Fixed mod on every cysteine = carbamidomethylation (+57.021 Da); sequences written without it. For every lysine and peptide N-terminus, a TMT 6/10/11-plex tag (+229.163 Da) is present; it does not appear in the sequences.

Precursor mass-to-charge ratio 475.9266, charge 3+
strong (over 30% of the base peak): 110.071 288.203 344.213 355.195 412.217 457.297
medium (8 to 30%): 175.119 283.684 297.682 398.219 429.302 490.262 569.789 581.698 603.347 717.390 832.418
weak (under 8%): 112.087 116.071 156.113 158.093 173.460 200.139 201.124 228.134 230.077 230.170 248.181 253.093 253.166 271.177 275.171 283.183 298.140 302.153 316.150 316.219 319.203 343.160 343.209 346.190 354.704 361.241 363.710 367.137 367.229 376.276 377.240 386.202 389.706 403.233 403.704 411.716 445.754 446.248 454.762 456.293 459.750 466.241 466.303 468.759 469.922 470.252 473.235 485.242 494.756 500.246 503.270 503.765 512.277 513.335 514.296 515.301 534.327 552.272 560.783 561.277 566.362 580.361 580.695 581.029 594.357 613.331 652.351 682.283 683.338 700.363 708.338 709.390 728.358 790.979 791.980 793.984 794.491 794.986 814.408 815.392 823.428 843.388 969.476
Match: NLHDNLSDLR [high]
PTMs: only the fixed ones
Elemental formula: C57[13C]4H101N18[15N]O20
Matched intensity: 79%
Bonds covered: 9 of 9
Order taken from the database: none
Ion assignments:
imm. H 110.07
imm. R-NH3 112.09
y1-NH3+ 158.09
y1+ 175.12
internal NL-CO 200.14
internal LS 201.12
internal NL 228.13
internal DN 230.08
tag ion 230.17
internal HD 253.09
y2-NH3+ 271.18
y2+ 288.20
b3++ 297.68
internal LSD-H2O 298.14
internal LSD 316.15
a1+ 316.22
internal DNL 343.16
b1+ 344.21
b4-H2O++ 346.19
b4++ 355.20
internal HDN 367.14
y3-NH3+ 386.20
y3+ 403.23
b5-NH3++ 403.70
b5++ 412.22
a2+ 429.30
b2+ 457.30
b6-H2O++ 459.75
b6++ 468.76
p-H2O+++ 469.92
p-NH3+++ 470.25
y4-NH3+ 473.24
y8++ 485.24
y4+ 490.26
b7-H2O++ 503.27
b7-NH3++ 503.77
b7++ 512.28
b8-H2O++ 560.78
b8-NH3++ 561.28
a3+ 566.36
b8++ 569.79
b3+ 594.36
y5+ 603.35
y6-NH3+ 700.36
b4+ 709.39
y6+ 717.39
y7-H2O+ 814.41
y7-NH3+ 815.39
b5+ 823.43
y7+ 832.42
y8+ 969.48

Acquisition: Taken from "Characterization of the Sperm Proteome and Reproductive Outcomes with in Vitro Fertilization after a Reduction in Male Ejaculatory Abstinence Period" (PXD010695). The material is from Homo sapiens. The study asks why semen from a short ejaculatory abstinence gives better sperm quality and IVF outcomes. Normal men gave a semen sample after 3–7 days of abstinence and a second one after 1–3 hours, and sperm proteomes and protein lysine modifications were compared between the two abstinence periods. Conditions of this sample: material: sperm from semen; clinical group: normal. Digestion of the proteins employed trypsin. Instrument and fragmentation method: Orbitrap Fusion, HCD.